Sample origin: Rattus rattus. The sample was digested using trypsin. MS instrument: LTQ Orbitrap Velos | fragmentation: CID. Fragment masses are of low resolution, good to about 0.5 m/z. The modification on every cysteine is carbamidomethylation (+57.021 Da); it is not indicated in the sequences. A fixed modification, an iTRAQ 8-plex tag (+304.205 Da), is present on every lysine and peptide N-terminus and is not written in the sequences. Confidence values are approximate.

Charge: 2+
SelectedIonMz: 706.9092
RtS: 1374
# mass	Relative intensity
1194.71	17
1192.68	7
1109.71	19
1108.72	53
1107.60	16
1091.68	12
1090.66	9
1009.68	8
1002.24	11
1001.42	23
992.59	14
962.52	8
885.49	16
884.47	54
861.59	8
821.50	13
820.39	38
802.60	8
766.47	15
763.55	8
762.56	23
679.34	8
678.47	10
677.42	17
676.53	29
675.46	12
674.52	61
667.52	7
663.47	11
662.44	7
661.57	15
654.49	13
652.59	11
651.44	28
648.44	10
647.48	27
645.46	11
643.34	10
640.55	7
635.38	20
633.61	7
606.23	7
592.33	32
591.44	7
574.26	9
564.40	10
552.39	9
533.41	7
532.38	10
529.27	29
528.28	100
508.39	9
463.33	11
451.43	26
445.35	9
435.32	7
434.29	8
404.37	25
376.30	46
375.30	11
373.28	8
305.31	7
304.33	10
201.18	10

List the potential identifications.
1. VQDDVTK, probability 0.99

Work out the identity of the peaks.
376.30 a1; 404.37 b1; 434.29 y1-NH3; 451.43 y1; 532.38 b2; 552.39 y2; 633.61 y3-H2O; 647.48 b3; 648.44 b3 M+1; 651.44 y3; 652.59 y3 M+1; 762.56 b4; 763.55 b4 M+1; 766.47 y4; 861.59 b5; 962.52 b6; 992.59 y6-NH3; 1009.68 y6

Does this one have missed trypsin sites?
None present.